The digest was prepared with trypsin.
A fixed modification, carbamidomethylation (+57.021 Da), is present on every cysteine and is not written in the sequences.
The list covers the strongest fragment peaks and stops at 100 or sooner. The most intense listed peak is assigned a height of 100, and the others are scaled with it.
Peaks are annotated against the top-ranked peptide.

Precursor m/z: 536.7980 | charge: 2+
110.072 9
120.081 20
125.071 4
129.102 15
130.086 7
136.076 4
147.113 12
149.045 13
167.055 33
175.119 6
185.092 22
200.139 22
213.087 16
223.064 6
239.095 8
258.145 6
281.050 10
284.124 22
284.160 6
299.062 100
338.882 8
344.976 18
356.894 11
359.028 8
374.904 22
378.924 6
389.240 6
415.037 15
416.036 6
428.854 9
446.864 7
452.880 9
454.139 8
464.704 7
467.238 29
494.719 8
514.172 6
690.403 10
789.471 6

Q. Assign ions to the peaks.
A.
- 147.113: y1 +K
- 389.240: y3 +LE
- 690.403: y6 +TSI
- 789.471: y7 +V
- 213.087: b2 +DP
- 284.124: b3 +A
- 129.102: y1-H2O
- 130.086: y1-NH3
- 258.145: y2-H2O
- 185.092: a2

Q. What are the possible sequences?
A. DPAVTSILEK
Match probability: 0.99

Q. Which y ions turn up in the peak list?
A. y1, y3, y6 and y7.